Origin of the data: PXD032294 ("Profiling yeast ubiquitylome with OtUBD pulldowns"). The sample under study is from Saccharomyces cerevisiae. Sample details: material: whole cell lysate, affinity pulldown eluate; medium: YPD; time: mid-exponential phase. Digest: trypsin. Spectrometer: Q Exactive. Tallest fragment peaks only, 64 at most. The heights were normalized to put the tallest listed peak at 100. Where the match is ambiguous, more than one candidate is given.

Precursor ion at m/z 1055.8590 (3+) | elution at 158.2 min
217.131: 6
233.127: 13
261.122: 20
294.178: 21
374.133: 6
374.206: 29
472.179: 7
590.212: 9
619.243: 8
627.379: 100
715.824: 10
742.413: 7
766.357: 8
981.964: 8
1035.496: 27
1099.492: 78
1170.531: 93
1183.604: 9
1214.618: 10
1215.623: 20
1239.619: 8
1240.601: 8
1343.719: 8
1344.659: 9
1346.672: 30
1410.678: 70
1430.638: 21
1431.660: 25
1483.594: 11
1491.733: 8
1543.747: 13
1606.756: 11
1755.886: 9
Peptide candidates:
1. ADAYLQEHEIPYLVLPTIPEM[Oxidation]TDLYSK (uncertain, 60%)
Annotated peaks: 233.127 internal PY-CO | 261.122 internal PY | 374.133 internal PEM[Oxidation] | 374.206 internal IPY | 590.212 internal PEM[Oxidation]TD | 715.824 b12++ | 1035.496 y9-CH4SO | 1099.492 y9 | 1170.531 b10 | 1346.672 y12-CH4SO | 1410.678 y12 | 1430.638 b12 | 1543.747 b13 | 1755.886 b15